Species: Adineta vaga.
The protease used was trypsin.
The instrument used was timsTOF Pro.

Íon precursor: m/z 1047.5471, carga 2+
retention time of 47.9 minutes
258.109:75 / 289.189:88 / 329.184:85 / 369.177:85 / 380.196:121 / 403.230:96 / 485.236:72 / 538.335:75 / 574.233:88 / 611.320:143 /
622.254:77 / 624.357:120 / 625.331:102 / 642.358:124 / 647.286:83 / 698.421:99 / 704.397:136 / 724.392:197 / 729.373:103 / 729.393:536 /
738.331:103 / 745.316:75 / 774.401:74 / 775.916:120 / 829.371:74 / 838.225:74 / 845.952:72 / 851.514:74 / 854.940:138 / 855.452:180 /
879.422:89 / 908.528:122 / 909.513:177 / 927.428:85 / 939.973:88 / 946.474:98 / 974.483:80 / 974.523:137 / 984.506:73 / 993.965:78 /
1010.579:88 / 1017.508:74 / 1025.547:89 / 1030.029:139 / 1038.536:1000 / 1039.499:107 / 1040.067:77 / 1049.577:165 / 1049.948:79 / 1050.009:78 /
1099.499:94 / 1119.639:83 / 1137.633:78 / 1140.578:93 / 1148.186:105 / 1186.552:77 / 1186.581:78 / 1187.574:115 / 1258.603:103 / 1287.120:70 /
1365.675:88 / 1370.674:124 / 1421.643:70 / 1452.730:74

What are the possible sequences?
{"EQKPQILADLNDSPAANAAK": "very high"}

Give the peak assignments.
{"b2": 258.109, "y3": 289.189, "b3-NH3": 369.177, "y4": 403.230, "b5": 611.320, "y7-NH3": 625.331, "y7": 642.358, "b6": 724.392, "y8": 729.393, "y17-H2O^2+": 845.952, "y17^2+": 854.940, "b8": 908.528, "b19^2+": 974.483, "y19-NH3^2+": 974.523, "p-H2O^2+": 1038.536, "y12": 1186.581, "b12": 1365.675, "y14": 1370.674, "b13": 1452.730}

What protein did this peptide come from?
Ig-like domain-containing protein (EDS130_LOCUS40038, A0A815Q749, Adineta ricciae), residues 11626 to 11645; it is shared, with other genes numbering 1.

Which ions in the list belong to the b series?
b2, b5, b6, b8, b12, b13 and b19.

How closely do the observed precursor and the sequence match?
Referenced to the computed m/z of 1047.5449, the error is +2.1 ppm.